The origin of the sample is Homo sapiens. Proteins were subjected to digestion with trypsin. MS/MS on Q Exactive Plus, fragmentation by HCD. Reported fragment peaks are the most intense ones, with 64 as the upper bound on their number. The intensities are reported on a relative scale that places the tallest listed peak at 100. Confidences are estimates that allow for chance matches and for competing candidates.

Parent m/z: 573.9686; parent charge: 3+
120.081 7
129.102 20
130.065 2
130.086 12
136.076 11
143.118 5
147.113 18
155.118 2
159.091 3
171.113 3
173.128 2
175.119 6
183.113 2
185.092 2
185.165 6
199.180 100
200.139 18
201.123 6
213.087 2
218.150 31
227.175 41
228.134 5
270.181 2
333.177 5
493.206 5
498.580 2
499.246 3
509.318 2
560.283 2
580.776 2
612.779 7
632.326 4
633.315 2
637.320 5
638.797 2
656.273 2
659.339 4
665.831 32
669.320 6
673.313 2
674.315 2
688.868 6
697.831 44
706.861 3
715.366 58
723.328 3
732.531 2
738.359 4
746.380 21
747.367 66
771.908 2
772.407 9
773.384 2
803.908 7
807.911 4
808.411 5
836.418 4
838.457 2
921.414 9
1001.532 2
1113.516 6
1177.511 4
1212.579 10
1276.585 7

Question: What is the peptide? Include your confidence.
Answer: LIVGLM[Oxidation]RPPAYC[Carbamidomethyl]DAK (prob. 99%)

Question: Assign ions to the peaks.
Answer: y1-18 at 129.10, y1-17 at 130.09, immonium Y at 136.08, int. GL-28 at 143.12, y1 at 147.11, int. GL at 171.11, a2 at 199.18, y2-18 at 200.14, y2-17 at 201.12, y2 at 218.15, b2 at 227.18, int. IVG at 270.18, y3 at 333.18, y4 at 493.21, y13^3 at 498.58, y10-64^2 at 580.78, y10^2 at 612.78, y11-64^2 at 637.32, y5 at 656.27, y12-64^2 at 665.83, y11^2 at 669.32, y12^2 at 697.83, y13-64^2 at 715.37, y13-18^2 at 738.36, y13^2 at 747.37, y14-64^2 at 771.91, y14^2 at 803.91, y8 at 921.41